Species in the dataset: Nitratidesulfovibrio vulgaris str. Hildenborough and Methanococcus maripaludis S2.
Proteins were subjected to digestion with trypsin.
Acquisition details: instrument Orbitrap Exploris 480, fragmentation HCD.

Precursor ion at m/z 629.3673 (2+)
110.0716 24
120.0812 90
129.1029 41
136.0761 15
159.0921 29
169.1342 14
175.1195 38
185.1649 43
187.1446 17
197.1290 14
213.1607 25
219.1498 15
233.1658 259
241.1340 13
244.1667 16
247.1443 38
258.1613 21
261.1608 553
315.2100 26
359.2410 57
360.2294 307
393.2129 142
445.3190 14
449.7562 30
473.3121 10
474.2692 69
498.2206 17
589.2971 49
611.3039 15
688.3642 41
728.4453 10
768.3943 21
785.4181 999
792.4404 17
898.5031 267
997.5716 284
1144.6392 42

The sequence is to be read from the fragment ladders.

The precursor ion (m/z 629.3673, charge 2+) has a neutral mass of 1256.720 Da.

Reading from the C-terminal end, the y series starts at water plus a proton (19.018):
y1 175.1195: +156.1017 = R
y3 359.2410: +184.1215 = possibly A + L/I
y4 474.2692: +115.0282 = D
y5 589.2971: +115.0279 = D
y6 688.3642: +99.0671 = V
y7 785.4181: +97.0539 = P
y8 898.5031: +113.0850 = L/I
y9 997.5716: +99.0685 = V
y10 1144.6392: +147.0676 = F
What is left from the last y ion to MH+: 113.09 = L/I

b series, read from the N-terminus, starting from a proton (1.007):
b2 261.1608: +260.1535 = possibly F + L/I
b3 360.2294: +99.0686 = V
b4 473.3121: +113.0827 = L/I

Reading, N- to C-terminus: LFVLPVDD{184.1215}R (unresolved stretches are given as masses). Mass does not tell L from I, so L stands for either.

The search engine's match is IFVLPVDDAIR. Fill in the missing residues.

184.1215: AI, 184.121 by calculation
Its calculated mass is 1256.713 Da, and the precursor gives 1256.720.

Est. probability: 99%
Fragment ions: 120.08 = imm. F | 169.13 = int(PV-CO) | 175.12 = y1 | 185.16 = int(VL-CO) | 197.13 = int(PV) | 213.16 = int(VL) | 219.15 = int(FV-CO) | 233.17 = a2 | 247.14 = int(FV) | 261.16 = b2 | 359.24 = y3 | 360.23 = b3 | 393.21 = y7 2+ | 445.32 = a4 | 449.76 = y8 2+ | 473.31 = b4 | 474.27 = y4 | 498.22 = int(PVDDA) | 589.30 = y5 | 611.30 = int(PVDDAI) | 688.36 = y6 | 768.39 = y7-NH3 | 785.42 = y7 | 898.50 = y8 | 997.57 = y9 | 1144.64 = y10